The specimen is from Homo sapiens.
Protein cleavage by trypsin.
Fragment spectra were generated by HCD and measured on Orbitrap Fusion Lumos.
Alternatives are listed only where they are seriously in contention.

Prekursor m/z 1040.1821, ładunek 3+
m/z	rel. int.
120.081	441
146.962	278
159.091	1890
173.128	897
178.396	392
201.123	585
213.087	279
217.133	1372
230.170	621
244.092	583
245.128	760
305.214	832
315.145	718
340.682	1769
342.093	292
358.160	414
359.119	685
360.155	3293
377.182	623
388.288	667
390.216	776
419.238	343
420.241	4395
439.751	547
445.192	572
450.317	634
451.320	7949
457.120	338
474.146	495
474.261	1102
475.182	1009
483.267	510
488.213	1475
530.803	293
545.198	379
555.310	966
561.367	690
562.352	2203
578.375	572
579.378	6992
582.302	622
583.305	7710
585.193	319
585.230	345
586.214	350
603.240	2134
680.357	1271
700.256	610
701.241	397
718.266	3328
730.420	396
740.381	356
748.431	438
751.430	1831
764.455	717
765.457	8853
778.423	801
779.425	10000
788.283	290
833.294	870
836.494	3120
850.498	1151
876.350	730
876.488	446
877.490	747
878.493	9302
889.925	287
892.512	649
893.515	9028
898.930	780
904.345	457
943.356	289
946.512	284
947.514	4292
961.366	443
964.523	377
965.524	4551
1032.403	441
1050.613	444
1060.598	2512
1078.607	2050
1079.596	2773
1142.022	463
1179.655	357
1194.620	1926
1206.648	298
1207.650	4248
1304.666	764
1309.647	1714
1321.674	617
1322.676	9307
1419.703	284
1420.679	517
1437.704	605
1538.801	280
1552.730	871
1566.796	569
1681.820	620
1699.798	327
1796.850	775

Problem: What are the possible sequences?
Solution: (tmtpro)-DYPVVSIEDPFDQDDWGAWQK(tmtpro) (99%)

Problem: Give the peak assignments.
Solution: 120.081 F immonium, 159.091 W immonium, 173.128 int SI-CO, 201.123 int SI, 213.087 int DP, 217.133 int PF-CO, 244.092 int DQ, 245.128 int PF, 305.214 tag ion, 315.145 int WQ, 358.160 int IED, 359.119 int DQD, 360.155 int DPF, 420.241 b1, 445.192 int SIED, 451.320 y1, 474.146 int DQDD, 475.182 int DPFD, 488.213 int PFDQ, 545.198 int QDDW, 555.310 a2, 561.367 y2-H2O, 562.352 y2-NH3, 579.378 y2, 583.305 b2, 603.240 int PFDQD, 680.357 b3, 718.266 int PFDQDD, 748.431 y3-NH3, 751.430 a4, 765.457 y3, 779.425 b4, 836.494 y4, 850.498 a5, 876.488 y5-NH3, 878.493 b5, 889.925 y12-H2O++, 893.515 y5, 898.930 y12++, 947.514 b6-H2O, 965.524 b6, 1050.613 a7, 1060.598 b7-H2O, 1078.607 b7, 1079.596 y6, 1179.655 a8, 1194.620 y7, 1207.650 b8, 1304.666 b9-H2O, 1309.647 y8, 1322.676 b9, 1419.703 y9-H2O, 1420.679 y9-NH3, 1437.704 y9, 1538.801 a11, 1552.730 y10, 1566.796 b11, 1681.820 b12, 1699.798 y11, 1796.850 y12

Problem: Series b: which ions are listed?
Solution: b1, b2, b3, b4, b5, b6, b7, b8, b9, b11 and b12.

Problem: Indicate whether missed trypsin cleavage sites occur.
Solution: It has none.

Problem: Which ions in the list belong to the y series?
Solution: y1, y2, y3, y4, y5, y6, y7, y8, y9, y10, y11 and y12.

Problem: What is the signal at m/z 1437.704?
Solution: m/z 1437.704 represents y9, namely the last 9 residues (QDDWGAWQK), charge 1+.